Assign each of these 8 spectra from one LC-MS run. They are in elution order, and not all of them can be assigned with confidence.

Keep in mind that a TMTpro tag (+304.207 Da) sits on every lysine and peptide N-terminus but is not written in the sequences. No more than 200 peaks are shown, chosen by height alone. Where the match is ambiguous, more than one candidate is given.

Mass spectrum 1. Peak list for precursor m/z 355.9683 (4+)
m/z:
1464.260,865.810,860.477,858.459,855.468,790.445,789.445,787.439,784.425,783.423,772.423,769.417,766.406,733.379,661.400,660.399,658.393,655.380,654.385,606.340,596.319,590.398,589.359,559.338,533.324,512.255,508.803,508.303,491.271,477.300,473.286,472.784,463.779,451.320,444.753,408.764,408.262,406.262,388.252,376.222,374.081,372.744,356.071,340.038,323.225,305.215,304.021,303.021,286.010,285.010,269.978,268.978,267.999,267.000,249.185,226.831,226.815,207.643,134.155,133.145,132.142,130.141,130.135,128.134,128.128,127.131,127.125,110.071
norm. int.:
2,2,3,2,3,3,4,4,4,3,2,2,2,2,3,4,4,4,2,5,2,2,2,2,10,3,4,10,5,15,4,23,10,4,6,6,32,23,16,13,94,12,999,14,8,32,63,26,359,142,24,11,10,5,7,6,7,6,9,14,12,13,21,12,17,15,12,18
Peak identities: 451.32 y1 +K | 372.74 y3++ +HR | 408.26 y4++ +A | 472.78 y5++ +E | 508.30 y6++ +A | 406.26 b1 +T | 477.30 b2 +A | 606.34 b3 +E | 590.40 y2-NH3 | 463.78 y5-H2O++ | 110.07 imm(H) | 305.22 tag ion | 127.13 reporter ion | 127.13 reporter ion | 128.13 reporter ion | 128.13 reporter ion | 130.14 reporter ion | 130.14 reporter ion | 132.14 reporter ion | 133.15 reporter ion | 134.16 reporter ion | 408.76 y4++ M+1 | 473.29 y5++ M+1 | 508.80 y6++ M+1
What it could be:
1) TAEAHRK (90%)

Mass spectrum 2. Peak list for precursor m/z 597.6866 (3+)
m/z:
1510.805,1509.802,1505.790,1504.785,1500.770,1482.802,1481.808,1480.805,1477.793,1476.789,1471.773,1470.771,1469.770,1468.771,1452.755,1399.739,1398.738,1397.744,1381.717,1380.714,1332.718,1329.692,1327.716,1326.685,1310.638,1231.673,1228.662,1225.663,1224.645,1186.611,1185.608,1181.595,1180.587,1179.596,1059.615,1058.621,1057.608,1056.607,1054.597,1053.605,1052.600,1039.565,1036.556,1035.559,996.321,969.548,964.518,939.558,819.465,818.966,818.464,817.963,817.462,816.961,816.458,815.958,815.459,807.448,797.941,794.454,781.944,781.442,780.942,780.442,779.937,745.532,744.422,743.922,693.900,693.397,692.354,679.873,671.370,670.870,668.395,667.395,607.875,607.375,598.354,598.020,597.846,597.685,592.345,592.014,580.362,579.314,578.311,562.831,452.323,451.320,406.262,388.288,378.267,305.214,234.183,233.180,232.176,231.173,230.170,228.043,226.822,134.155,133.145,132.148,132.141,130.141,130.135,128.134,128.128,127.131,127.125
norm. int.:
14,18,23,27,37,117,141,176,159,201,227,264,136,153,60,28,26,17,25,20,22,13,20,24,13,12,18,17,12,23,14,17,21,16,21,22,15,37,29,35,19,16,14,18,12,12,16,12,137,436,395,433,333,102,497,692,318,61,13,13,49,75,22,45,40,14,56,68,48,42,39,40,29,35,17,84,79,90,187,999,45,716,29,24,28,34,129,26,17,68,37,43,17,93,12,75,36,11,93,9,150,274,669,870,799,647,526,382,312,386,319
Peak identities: 451.32 y1 +K | 580.36 y2 +E | 667.40 y3 +S | 607.38 y5++ +NK | 693.40 y7++ +GD | 406.26 b1 +T | 578.31 b3 +GD | 692.35 b4 +N | 562.83 b5++ +K | 670.87 b7++ +SE | 378.27 a1 | 592.01 precursor-NH3+++ | 597.69 precursor+++ | 305.21 tag ion | 127.13 reporter ion | 127.13 reporter ion | 128.13 reporter ion | 128.13 reporter ion | 130.14 reporter ion | 130.14 reporter ion | 132.14 reporter ion | 132.15 reporter ion | 133.15 reporter ion | 134.16 reporter ion | 452.32 y1 M+1 | 579.31 b3 M+1 | 592.35 precursor-NH3+++ M+1 | 598.02 precursor+++ M+1 | 598.35 precursor+++ M+2 | 607.88 y5++ M+1 | 668.40 y3 M+1 | 671.37 b7++ M+1 | 693.90 y7++ M+1
What it could be:
1) TGDNKSEK (90%)

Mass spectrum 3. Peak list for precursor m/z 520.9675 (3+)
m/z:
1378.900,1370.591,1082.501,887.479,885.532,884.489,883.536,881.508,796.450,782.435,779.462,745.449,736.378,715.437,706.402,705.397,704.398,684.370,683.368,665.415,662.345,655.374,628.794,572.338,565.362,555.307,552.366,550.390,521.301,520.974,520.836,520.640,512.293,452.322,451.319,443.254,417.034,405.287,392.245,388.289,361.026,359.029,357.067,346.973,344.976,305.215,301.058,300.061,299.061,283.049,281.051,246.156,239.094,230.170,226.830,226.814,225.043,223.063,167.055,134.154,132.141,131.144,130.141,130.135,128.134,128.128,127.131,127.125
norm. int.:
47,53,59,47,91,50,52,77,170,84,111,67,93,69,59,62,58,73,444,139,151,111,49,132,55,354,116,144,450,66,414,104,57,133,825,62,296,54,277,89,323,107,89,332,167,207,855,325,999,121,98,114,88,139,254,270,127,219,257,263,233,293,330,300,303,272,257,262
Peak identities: 451.32 y1 +K | 550.39 y2 +V | 665.42 y3 +D | 779.46 y4 +N | 392.25 b1 +S | 555.31 b2 +Y | 683.37 b3 +Q | 782.44 b4 +V | 655.37 a3 | 305.22 tag ion | 127.13 reporter ion | 127.13 reporter ion | 128.13 reporter ion | 128.13 reporter ion | 130.14 reporter ion | 130.14 reporter ion | 131.14 reporter ion | 132.14 reporter ion | 134.15 reporter ion | 452.32 y1 M+1 | 684.37 b3 M+1
What it could be:
1) SYQVNDVK (99%)

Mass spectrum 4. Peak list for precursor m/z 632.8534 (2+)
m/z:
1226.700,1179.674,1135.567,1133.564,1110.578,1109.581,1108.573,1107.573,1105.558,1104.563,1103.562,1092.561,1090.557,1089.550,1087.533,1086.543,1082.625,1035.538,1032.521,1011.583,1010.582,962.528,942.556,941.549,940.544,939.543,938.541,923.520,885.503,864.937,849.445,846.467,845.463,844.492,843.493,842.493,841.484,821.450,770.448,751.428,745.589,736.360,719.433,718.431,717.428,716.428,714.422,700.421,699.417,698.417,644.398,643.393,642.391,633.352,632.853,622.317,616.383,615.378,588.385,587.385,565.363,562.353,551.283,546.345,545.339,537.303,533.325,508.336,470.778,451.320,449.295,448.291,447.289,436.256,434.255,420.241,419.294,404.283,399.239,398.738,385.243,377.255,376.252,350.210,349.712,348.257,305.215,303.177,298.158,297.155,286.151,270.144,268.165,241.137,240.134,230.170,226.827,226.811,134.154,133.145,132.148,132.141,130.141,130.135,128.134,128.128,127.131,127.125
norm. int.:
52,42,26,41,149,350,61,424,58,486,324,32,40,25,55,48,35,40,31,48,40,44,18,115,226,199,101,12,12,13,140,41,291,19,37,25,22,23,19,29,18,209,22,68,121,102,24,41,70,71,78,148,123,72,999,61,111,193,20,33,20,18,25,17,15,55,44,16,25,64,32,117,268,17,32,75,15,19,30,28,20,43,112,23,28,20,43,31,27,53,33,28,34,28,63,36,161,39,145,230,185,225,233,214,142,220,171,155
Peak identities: 303.18 y2 +QR | 643.39 y5 +NII | 714.42 y6 +A | 845.46 y7 +M | 420.24 b1 +D | 551.28 b2 +M | 622.32 b3 +A | 736.36 b4 +N | 849.45 b5 +I | 962.53 b6 +I | 286.15 y2-NH3 | 399.24 y3-NH3 | 821.45 a5 | 632.85 precursor++ | 305.22 tag ion | 127.13 reporter ion | 127.13 reporter ion | 128.13 reporter ion | 128.13 reporter ion | 130.14 reporter ion | 130.14 reporter ion | 132.14 reporter ion | 132.15 reporter ion | 133.15 reporter ion | 134.15 reporter ion | 633.35 precursor++ M+1 | 644.40 y5 M+1 | 846.47 y7 M+1
What it could be:
1) DMANIIQR (98%)
Apparently also in the isolation window: AAPATPAAPAQPGLLSR [z=3] - 447.29 b2 | 545.34 y5 | 615.38 b4 | 642.39 y6 | 716.43 b5 | 770.45 y7 | 841.48 y8 | 938.54 y9

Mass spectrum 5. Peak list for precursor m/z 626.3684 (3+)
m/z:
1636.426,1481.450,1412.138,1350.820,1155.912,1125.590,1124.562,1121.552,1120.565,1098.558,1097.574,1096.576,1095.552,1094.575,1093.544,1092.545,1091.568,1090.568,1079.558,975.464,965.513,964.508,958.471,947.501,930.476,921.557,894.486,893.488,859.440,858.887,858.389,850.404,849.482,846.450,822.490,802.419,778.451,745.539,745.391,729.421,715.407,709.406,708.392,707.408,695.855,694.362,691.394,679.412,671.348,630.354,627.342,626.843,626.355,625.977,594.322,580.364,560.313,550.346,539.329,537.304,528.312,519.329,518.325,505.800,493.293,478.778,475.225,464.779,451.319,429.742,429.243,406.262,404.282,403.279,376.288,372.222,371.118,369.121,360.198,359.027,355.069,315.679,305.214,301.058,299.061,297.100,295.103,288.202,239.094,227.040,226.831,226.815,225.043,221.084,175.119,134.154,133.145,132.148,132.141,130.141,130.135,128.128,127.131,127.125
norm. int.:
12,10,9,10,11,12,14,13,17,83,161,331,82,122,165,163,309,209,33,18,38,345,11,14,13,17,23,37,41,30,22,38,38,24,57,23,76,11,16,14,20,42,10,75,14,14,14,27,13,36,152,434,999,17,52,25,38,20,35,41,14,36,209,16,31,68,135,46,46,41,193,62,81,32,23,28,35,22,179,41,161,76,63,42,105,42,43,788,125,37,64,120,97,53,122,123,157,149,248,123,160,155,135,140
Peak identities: 451.32 y1 +K | 580.36 y2 +E | 709.41 y3 +E | 822.49 y4 +L | 921.56 y5 +V | 406.26 b1 +T | 493.29 b2 +S | 630.35 b3 +H | 315.68 b3++ | 372.22 b4++ +I | 429.24 b5++ +N | 478.78 b6++ +V | 528.31 b7++ +V | 691.39 y3-H2O | 305.21 tag ion | 127.13 reporter ion | 127.13 reporter ion | 128.13 reporter ion | 130.14 reporter ion | 130.14 reporter ion | 132.14 reporter ion | 132.15 reporter ion | 133.15 reporter ion | 134.15 reporter ion | 429.74 b5++ M+1
What it could be:
1) TSHINVVLEEK (90%)
Apparently also in the isolation window: TMGIAADIR [z=2] - 175.12 y1 | 288.20 y2 | 537.30 b2 | 594.32 b3 | 707.41 b4 | 715.41 y7 | 846.45 y8 | 849.48 b6 | 964.51 b7

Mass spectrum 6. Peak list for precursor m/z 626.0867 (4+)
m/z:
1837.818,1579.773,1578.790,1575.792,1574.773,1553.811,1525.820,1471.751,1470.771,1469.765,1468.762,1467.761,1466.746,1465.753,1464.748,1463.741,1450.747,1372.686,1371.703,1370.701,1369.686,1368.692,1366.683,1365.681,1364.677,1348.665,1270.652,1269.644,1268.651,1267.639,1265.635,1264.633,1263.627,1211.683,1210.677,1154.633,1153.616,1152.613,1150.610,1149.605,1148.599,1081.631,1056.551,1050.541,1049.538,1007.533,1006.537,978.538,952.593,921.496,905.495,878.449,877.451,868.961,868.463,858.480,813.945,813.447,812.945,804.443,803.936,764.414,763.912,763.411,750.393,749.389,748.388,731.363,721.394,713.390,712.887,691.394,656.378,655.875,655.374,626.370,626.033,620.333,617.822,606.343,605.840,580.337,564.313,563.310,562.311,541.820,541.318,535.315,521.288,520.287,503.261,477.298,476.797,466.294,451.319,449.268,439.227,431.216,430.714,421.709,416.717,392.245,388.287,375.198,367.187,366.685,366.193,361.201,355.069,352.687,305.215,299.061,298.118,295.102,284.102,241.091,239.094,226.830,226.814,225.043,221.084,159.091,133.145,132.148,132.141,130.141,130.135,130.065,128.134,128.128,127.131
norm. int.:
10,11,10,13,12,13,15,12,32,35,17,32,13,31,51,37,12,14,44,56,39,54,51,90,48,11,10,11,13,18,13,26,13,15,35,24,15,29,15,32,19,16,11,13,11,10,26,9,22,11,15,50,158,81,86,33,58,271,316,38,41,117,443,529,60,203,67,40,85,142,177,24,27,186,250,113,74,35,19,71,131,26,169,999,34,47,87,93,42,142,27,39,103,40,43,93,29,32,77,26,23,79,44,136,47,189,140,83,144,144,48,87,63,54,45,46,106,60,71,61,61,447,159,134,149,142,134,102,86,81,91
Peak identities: 520.29 y4 | 952.59 y5 +K | 476.80 y5++ | 1081.63 y6 +E | 541.32 y6++ | 1210.68 y7 +E | 605.84 y7++ | 655.37 y8++ +V | 712.89 y9++ +D | 1525.82 y10 +T | 763.41 y10++ | 812.95 y11++ +V | 392.25 b1 +S | 449.27 b2 +G | 563.31 b3 +N | 749.39 b4 +W | 877.45 b5 +Q | 503.26 y4-NH3 | 803.94 y11-H2O++ | 868.46 y12-NH3++ | 535.32 a3 | 721.39 a4 | 691.39 internal EEK | 159.09 imm(W) | 305.22 tag ion | 127.13 reporter ion | 128.13 reporter ion | 128.13 reporter ion | 130.14 reporter ion | 130.14 reporter ion | 132.14 reporter ion | 132.15 reporter ion | 133.15 reporter ion | 477.30 y5++ M+1 | 521.29 y4 M+1 | 541.82 y6++ M+1 | 564.31 b3 M+1 | 606.34 y7++ M+1 | 655.88 y8++ M+1 | 656.38 y8++ M+2 | 713.39 y9++ M+1 | 750.39 b4 M+1 | 763.91 y10++ M+1 | 764.41 y10++ M+2 | 804.44 y11-H2O++ M+1 | 813.45 y11++ M+1 | 813.95 y11++ M+2 | 868.96 y12-NH3++ M+1 | 878.45 b5 M+1 | 1211.68 y7 M+1
What it could be:
1) SGNWQVTDVEEKPTFR (99%)

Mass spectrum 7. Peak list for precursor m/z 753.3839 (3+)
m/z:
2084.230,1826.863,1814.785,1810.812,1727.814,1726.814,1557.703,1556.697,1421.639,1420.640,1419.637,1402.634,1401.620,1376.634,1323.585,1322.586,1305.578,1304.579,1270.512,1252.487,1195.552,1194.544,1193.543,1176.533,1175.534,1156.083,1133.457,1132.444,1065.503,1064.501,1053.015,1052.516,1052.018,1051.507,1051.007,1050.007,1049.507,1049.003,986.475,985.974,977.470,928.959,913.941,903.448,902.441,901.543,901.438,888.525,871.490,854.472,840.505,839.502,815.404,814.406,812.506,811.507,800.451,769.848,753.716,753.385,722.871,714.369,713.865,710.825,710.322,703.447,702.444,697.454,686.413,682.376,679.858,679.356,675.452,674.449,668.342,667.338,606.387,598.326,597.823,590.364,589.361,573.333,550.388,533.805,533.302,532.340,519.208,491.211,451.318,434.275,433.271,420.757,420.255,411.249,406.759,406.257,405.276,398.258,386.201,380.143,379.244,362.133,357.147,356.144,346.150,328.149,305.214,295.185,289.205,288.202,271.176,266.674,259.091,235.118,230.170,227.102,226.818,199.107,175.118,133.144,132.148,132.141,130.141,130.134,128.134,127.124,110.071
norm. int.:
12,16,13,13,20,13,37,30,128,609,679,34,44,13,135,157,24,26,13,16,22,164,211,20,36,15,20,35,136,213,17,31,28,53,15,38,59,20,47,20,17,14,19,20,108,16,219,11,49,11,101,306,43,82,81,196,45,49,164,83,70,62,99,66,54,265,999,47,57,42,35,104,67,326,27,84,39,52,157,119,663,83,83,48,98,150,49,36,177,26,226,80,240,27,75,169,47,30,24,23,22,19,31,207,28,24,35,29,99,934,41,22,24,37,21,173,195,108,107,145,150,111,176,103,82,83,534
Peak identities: 175.12 y1 +R | 288.20 y2 +L | 667.34 y5 +YTD | 814.41 y6 +F | 901.44 y7 +S | 1064.50 y8 +Y | 1193.54 y9 +E | 1322.59 y10 +E | 1419.64 y11 +P | 710.32 y11++ | 1556.70 y12 +H | 1726.81 y14 +GL | 433.27 b1 +Q | 532.34 b2 +V | 589.36 b3 +G | 702.44 b4 +L | 839.50 b5 +H | 420.26 b5++ | 533.30 b7++ +PE | 597.82 b8++ +E | 679.36 b9++ +Y | 722.87 b10++ +S | 985.97 b14++ | 271.18 y2-NH3 | 386.20 y3-NH3 | 1175.53 y9-H2O | 1304.58 y10-H2O | 1401.62 y11-H2O | 769.85 y12-H2O++ | 411.25 b5-H2O++ | 713.87 b10-H2O++ | 405.28 a1 | 674.45 a4 | 811.51 a5 | 753.39 precursor+++ | 199.11 internal PE-CO | 227.10 internal PE | 235.12 internal HP | 259.09 internal EE | 356.14 internal PEE | 362.13 internal EYS-H2O | 380.14 internal EYS | 519.21 internal PEEY | 110.07 imm(H) | 305.21 tag ion | 127.12 reporter ion | 128.13 reporter ion | 130.13 reporter ion | 130.14 reporter ion | 132.14 reporter ion | 132.15 reporter ion | 133.14 reporter ion | 289.21 y2 M+1 | 357.15 internal PEE M+1 | 420.76 b5++ M+1 | 434.28 b1 M+1 | 533.81 b7++ M+1 | 590.36 b3 M+1 | 598.33 b8++ M+1 | 668.34 y5 M+1 | 675.45 a4 M+1 | 679.86 b9++ M+1 | 703.45 b4 M+1 | 710.83 y11++ M+1 | 714.37 b10-H2O++ M+1 | 753.72 precursor+++ M+1 | 812.51 a5 M+1 | 815.40 y6 M+1 | 840.51 b5 M+1 | 902.44 y7 M+1 | 903.45 y7 M+2 | 986.48 b14++ M+1 | 1065.50 y8 M+1 | 1176.53 y9-H2O M+1 | 1194.54 y9 M+1 | 1195.55 y9 M+2 | 1305.58 y10-H2O M+1 | 1323.59 y10 M+1 | 1402.63 y11-H2O M+1 | 1420.64 y11 M+1 | 1421.64 y11 M+2 | 1557.70 y12 M+1 | 1727.81 y14 M+1
What it could be:
1) QVGLHPEEYSFYTDLR (99%)

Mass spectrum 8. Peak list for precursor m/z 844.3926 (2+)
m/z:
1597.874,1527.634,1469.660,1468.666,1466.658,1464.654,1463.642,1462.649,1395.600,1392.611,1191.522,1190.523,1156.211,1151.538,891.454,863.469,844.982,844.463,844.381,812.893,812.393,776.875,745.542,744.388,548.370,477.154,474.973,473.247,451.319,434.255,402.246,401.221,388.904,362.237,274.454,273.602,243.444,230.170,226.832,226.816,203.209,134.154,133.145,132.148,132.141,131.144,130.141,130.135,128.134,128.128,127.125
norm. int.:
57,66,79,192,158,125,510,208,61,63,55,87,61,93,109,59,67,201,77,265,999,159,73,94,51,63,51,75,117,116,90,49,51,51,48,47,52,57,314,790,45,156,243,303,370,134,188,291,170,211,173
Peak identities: 434.26 b1 +E | 744.39 b3 +FY | 891.45 b4 +F | 1151.54 b6 +ME | 473.25 y4-CH4SO | 1190.52 y9-CH4SO | 1395.60 b8-NH3 | 812.39 precursor-CH4SO++ | 127.13 reporter ion | 128.13 reporter ion | 128.13 reporter ion | 130.14 reporter ion | 130.14 reporter ion | 131.14 reporter ion | 132.14 reporter ion | 132.15 reporter ion | 133.15 reporter ion | 134.15 reporter ion | 812.89 precursor-CH4SO++ M+1 | 1191.52 y9-CH4SO M+1
What it could be:
1) EFYFMEM[Oxidation]NTR (80%)
2) EFYFM[Oxidation]EMNTR (5%)

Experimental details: The sample was taken from Bdellovibrio bacteriovorus HD100. Sample conditions: strain: HD100 and K-12 MG1655; material: cell pellet; genotype: wild type; medium: Ca/HEPES buffer. The digestion used trypsin. The instrument was Orbitrap Fusion Lumos.